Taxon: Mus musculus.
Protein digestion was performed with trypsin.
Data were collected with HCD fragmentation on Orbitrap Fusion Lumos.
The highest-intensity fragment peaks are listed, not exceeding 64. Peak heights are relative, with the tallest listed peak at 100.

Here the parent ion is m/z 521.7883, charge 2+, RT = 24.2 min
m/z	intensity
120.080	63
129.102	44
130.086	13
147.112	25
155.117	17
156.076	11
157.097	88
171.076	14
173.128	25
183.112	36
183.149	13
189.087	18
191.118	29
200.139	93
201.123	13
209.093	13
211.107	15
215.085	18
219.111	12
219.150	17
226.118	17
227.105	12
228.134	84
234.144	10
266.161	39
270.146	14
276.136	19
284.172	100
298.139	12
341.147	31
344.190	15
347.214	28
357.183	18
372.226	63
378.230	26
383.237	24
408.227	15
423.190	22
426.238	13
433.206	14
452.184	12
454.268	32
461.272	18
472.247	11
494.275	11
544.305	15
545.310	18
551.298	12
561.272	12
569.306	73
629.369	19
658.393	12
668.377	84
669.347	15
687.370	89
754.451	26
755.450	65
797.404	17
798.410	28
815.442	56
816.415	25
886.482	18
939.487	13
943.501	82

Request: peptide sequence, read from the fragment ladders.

The precursor is at m/z 521.7883, its charge is 2+, and its neutral mass is 1041.562 Da.

Beginning at water plus a proton (19.018), read the y ions from the C-terminus:
y1 147.112: +128.094 = K
y2 284.172: +137.060 = H
y3 383.237: +99.065 = V
y 569.306: +186.069 = possibly W, or A + D, or E + G
y 668.377: +99.071 = V
y 815.442: +147.065 = F
y 886.482: +71.040 = A
y 943.501: +57.019 = G
How far from the last y ion to MH+? 99.07 = V

b fragments, read from the N-terminus, starting with one proton (1.007):
b 157.097: +156.090 = possibly R, or G + V
b 228.134: +71.037 = A

Combined: VGAFV<186.069>VHK. These steps give only the mass of each gap.

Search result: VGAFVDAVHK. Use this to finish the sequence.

186.069 = DA (calculated 186.064)
Peptide mass: 1041.561 Da (calculated).

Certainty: 0.99
Fragment annotation:
mz,ion
120.080,imm(F)
129.102,a2+
130.086,y1-NH3+
147.112,y1+
157.097,b2+
191.118,internal AF-CO
200.139,a3+
219.111,internal AF
228.134,b3+
266.161,y2-H2O+
276.136,internal GAF
284.172,y2+
383.237,y3+
408.227,y7++
433.206,internal AFVD
472.247,y9++
551.298,y5-H2O+
569.306,y5+
668.377,y6+
798.410,y7-NH3+
815.442,y7+
886.482,y8+
943.501,y9+